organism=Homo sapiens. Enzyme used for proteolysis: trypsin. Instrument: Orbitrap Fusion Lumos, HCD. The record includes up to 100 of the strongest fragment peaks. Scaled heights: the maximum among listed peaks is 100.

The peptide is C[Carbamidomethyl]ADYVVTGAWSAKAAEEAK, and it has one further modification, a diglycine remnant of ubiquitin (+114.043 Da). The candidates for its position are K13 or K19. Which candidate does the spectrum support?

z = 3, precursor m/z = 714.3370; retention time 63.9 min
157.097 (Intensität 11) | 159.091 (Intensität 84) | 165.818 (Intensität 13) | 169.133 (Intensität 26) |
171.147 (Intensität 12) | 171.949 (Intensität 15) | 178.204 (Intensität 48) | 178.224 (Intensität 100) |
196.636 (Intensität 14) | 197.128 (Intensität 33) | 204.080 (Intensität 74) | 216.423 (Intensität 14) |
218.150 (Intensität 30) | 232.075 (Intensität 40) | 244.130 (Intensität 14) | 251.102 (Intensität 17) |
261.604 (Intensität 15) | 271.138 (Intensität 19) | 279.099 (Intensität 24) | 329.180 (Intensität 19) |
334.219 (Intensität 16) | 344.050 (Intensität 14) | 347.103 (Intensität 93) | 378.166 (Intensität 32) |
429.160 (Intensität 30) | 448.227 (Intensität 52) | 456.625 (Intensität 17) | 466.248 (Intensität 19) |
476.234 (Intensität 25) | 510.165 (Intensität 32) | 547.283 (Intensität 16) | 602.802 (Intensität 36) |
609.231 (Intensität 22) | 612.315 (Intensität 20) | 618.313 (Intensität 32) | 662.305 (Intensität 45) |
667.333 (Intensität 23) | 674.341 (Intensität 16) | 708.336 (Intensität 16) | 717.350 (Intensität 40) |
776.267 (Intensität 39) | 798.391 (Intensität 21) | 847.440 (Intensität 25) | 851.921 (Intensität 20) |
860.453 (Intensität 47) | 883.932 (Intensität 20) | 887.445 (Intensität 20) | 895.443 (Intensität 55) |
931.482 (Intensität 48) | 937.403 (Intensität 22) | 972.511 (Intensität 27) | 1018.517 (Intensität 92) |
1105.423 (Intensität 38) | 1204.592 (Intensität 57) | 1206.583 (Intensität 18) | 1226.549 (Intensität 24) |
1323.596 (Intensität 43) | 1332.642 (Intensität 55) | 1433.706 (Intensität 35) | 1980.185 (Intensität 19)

C[Carbamidomethyl]ADYVVTGAWSAK[GG]AAEEAK, with K13 as the site. Fits K13, not K19: y2 at 218.150, y4 at 476.234 and y6 at 618.313.

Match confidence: 0.99
Peak assignments: 347.10: b3, 1018.52: y9, 159.09: immonium W, 204.08: a2, 1204.59: y10, 1332.64: y12, 931.48: y8, 860.45: y7, 232.08: b2, 717.35: y13++, 602.80: y10++, 1433.71: y13, 510.17: b4, 378.17: internal DYV, 618.31: y6, 218.15: y2, 476.23: y4, 279.10: internal DY, 609.23: b5, 937.40: b9, 466.25: y8++, 329.18: y3-H2O, 251.10: internal DY-CO, 547.28: y5, 708.34: precursor-H2O+++